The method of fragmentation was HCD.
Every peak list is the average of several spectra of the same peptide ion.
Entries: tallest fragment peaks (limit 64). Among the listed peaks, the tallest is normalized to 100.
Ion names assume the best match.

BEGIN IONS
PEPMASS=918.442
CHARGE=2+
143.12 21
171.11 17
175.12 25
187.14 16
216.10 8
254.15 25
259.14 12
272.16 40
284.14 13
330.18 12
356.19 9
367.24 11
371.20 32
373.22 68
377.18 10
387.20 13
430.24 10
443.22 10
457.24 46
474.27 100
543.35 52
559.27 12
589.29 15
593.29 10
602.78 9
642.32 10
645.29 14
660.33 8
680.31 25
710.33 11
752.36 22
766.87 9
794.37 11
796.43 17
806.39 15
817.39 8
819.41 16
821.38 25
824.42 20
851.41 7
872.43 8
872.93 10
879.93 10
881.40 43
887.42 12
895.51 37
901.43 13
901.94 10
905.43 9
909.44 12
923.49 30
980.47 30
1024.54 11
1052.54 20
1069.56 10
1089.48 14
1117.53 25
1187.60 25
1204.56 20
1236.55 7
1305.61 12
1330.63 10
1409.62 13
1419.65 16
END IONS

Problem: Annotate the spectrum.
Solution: y4 at 474.27 | y3 at 373.22 | y4-NH3 at 457.24 | y7 at 881.40 | y8 at 980.47 | y9 at 1117.53 | y1 at 175.12 | y6 at 752.36 | y10 at 1204.56 | y12 at 1419.65 | y5 at 589.29 | parent-H2O++ at 909.44 | y9++ at 559.27 | y2-NH3 at 259.14 | y11 at 1305.61 | y12++ at 710.33 | y13++ at 766.87 | y10++ at 602.78 | y3-NH3 at 356.19 | internal-NT at 216.10 | y14++ at 817.39

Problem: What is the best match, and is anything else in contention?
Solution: GI(+31.99)TINTSHVEYDTPTR, high, 99%